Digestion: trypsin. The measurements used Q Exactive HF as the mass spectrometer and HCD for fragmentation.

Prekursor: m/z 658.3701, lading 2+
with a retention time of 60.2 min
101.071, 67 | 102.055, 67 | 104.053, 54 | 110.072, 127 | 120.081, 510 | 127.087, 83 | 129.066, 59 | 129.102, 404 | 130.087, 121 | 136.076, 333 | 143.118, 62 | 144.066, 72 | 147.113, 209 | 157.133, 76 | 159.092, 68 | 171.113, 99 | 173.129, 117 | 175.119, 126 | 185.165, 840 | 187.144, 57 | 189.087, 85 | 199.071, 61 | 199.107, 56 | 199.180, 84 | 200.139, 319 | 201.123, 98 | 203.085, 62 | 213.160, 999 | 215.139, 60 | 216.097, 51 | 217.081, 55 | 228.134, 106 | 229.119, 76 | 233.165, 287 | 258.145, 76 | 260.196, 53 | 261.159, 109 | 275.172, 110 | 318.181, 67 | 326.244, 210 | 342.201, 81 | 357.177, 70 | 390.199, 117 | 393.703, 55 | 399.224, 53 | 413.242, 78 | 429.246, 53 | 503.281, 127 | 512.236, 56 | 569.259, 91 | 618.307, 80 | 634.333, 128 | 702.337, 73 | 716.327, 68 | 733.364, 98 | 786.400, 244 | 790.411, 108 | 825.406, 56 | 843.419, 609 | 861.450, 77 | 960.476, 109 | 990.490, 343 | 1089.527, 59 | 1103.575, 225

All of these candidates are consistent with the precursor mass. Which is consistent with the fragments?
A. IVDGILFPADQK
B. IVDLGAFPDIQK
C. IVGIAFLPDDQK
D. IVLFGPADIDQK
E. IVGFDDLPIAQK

Option D. The b and y ions that match come to 5 for A, 5 for B, 5 for C, 12 for D and 4 for E.

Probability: 0.90
Peaks accounted for: 147.11 = y1, 275.17 = y2, 390.20 = y3, 503.28 = y4, 618.31 = y5, 786.40 = y7, 393.70 = y7^2, 843.42 = y8, 990.49 = y9, 1103.58 = y10, 213.16 = b2, 326.24 = b3, 129.10 = y1-H2O, 130.09 = y1-NH3, 258.15 = y2-NH3, 825.41 = y8-H2O, 185.17 = a2, 201.12 = DI-CO internal, 229.12 = DI internal, 233.17 = LF-CO internal, 261.16 = LF internal, 318.18 = LFG internal, 357.18 = IDQ internal, 512.24 = PADID internal, 101.07 = imm(Q), 120.08 = imm(F)